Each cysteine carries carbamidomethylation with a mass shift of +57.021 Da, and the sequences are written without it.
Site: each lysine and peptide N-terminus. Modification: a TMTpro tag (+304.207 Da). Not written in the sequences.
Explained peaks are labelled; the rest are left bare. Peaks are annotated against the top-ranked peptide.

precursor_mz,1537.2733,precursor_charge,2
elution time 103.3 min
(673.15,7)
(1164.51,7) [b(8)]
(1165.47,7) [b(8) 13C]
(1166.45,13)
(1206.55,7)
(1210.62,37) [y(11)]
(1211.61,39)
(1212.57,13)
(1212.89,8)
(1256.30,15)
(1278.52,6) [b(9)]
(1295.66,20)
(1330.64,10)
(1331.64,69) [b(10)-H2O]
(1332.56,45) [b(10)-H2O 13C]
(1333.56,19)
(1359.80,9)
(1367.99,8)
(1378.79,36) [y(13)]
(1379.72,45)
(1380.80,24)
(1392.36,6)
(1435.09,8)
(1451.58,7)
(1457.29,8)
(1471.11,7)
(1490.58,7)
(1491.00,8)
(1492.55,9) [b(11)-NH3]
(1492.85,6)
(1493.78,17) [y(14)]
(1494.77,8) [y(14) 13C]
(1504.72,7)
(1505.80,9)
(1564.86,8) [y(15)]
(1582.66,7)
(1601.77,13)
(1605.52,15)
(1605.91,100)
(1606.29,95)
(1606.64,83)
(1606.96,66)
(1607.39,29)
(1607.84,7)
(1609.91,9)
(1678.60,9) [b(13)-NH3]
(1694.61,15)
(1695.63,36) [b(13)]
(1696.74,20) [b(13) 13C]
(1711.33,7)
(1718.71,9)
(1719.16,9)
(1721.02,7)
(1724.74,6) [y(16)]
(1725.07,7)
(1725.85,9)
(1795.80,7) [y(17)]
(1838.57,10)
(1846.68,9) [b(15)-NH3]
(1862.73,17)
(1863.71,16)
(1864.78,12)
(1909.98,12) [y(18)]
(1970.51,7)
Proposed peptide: DCVGAEVENACAN[Deamidated]PAPGSVILLENLR - 80% or DCVGAEVENACANPAPGSVILLEN[Deamidated]LR - 5% or something else - 15%
Positional isomers that this scan does not fully resolve.
Precursor neutral mass: 3072.532 Da

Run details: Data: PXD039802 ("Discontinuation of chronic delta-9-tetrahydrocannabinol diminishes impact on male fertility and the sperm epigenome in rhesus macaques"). Taxonomy: Macaca mulatta. Sample details: run type: fraction series; material: seminal fluid; mixed conditions: pre-THC, moderate THC, heavy THC and post-discontinuation samples plus pooled reference. The proteins were cleaved with trypsin. Source instrument: Orbitrap Fusion. Fragments were measured at unit resolution, so match them within 0.5 m/z.